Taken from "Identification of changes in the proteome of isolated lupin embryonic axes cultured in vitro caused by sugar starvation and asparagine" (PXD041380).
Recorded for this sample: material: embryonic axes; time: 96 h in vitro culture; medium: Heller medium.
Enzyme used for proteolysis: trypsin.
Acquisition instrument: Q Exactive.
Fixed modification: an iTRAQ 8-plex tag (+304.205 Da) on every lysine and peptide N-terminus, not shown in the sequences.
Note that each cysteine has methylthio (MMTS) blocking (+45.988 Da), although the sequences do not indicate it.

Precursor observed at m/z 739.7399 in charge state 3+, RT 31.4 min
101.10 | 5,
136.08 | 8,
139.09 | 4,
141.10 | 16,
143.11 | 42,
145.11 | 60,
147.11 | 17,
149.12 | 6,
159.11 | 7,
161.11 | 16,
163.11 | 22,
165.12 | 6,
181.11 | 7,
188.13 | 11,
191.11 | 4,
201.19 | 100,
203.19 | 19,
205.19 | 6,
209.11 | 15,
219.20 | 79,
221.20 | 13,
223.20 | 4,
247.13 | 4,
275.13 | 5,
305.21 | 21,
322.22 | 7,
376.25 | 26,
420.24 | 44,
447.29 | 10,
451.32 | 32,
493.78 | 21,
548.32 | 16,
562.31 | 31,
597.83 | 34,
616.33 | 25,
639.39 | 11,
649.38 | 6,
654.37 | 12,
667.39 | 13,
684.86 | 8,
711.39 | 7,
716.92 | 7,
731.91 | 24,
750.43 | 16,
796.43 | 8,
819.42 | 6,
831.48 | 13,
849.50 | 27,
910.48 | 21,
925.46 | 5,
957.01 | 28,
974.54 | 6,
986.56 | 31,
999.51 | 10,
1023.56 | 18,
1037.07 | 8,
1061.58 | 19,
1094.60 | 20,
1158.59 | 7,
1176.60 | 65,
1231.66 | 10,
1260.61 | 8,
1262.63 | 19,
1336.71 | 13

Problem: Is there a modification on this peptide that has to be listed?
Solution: No.

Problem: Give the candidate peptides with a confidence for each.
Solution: AATTTVHHAINESEK
Match probability: 99%
Alternatives: -

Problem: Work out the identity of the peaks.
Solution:
451.32	y1+
667.39	y3+
796.43	y4+
910.48	y5+
1023.56	y6+
1094.60	y7+
1231.66	y8+
616.33	y8++
684.86	y9++
376.25	b1+
447.29	b2+
649.38	b4+
750.43	b5+
849.50	b6+
986.56	b7+
493.78	b7++
562.31	b8++
597.83	b9++
654.37	b10++
711.39	b11++
819.42	b13++
831.48	b6-H2O+
305.21	intact tag